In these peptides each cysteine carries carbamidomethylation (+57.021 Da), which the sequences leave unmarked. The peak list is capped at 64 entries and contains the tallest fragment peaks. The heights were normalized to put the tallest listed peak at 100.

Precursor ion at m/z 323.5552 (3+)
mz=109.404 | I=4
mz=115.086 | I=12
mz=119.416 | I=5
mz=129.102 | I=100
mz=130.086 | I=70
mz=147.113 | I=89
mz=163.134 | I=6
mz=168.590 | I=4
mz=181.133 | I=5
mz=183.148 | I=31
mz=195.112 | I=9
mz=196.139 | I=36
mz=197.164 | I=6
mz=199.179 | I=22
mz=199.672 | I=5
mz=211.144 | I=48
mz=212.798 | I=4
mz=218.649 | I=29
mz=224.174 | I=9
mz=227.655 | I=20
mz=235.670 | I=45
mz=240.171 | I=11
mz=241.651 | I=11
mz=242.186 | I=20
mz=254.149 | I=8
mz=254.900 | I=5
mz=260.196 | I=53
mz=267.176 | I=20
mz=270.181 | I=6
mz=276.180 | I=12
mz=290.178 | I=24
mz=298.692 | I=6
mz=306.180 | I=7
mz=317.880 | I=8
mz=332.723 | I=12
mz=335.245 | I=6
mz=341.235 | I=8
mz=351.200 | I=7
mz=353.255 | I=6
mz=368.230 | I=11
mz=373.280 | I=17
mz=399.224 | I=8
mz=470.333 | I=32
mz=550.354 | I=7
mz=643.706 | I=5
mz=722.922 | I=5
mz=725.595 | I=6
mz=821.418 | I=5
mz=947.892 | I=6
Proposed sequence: KKLEPLIK
Confidence in the match: 99%
PTMs: none
Formula: C46H85N11O11
Calculated mass: 967.6430 Da
Intensity explained: 64%
Backbone bonds with an ion: 5 of 7
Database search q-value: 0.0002
Annotation: 147.11: y1, 260.20: y2, 373.28: y3, 470.33: y4, 235.67: y4^2+, 129.10: b2^2+, 298.69: b5^2+, 130.09: y1-17, 242.19: y2-18, 240.17: b2-17, 353.26: b3-17, 241.65: b4-17^2+, 290.18: b5-17^2+, 317.88: precursor-17^3+, 183.15: PL-28 internal, 211.14: PL internal

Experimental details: The sample under study is from Salmo salar. Recorded for this sample: material: blood serum. enzyme=trypsin. Instrument: Q Exactive; fragmentation: HCD.